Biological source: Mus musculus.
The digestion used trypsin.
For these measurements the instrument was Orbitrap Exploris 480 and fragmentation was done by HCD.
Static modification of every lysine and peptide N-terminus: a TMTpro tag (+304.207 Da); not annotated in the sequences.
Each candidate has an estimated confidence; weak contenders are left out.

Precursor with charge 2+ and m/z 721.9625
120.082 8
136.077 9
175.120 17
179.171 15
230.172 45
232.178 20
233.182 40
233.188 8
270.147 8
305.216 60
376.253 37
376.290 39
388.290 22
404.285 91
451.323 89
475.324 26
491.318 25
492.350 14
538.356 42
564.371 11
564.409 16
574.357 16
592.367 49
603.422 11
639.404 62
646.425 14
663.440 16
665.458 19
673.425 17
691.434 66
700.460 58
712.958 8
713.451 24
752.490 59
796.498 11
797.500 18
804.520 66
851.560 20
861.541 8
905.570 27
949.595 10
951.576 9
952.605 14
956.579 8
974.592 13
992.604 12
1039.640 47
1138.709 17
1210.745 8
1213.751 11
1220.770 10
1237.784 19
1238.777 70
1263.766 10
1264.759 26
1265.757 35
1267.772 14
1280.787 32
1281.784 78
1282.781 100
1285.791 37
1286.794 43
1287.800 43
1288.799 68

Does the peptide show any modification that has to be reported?
Nope.

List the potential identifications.
VTSVSTLK
Assignment confidence: very likely, 85%
Alternative assignments: VSTVSTLK (long shot, 15%)

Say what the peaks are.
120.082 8 n/a
136.077 9 n/a
175.120 17 n/a
179.171 15 n/a
230.172 45 n/a
232.178 20 n/a
233.182 40 n/a
233.188 8 n/a
270.147 8 n/a
305.216 60 cleaved tag
376.253 37 n/a
376.290 39 a1
388.290 22 n/a
404.285 91 b1
451.323 89 y1
475.324 26 n/a
491.318 25 n/a
492.350 14 n/a
538.356 42 n/a
564.371 11 a3
564.409 16 y2
574.357 16 b3-H2O
592.367 49 b3
603.422 11 n/a
639.404 62 n/a
646.425 14 n/a
663.440 16 a4
665.458 19 y3
673.425 17 b4-H2O
691.434 66 b4
700.460 58 n/a
712.958 8 p-H2O++
713.451 24 p-NH3++
752.490 59 y4
796.498 11 n/a
797.500 18 n/a
804.520 66 n/a
851.560 20 y5
861.541 8 n/a
905.570 27 n/a
949.595 10 n/a
951.576 9 n/a
952.605 14 n/a
956.579 8 n/a
974.592 13 b7-H2O
992.604 12 b7
1039.640 47 y7
1138.709 17 n/a
1210.745 8 n/a
1213.751 11 n/a
1220.770 10 n/a
1237.784 19 n/a
1238.777 70 n/a
1263.766 10 n/a
1264.759 26 n/a
1265.757 35 n/a
1267.772 14 n/a
1280.787 32 n/a
1281.784 78 n/a
1282.781 100 n/a
1285.791 37 n/a
1286.794 43 n/a
1287.800 43 n/a
1288.799 68 n/a

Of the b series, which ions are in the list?
b1, b3, b4 and b7.

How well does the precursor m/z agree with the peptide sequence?
We calculate m/z 721.9573, so the error is +7.1 ppm.

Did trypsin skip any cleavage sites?
None present.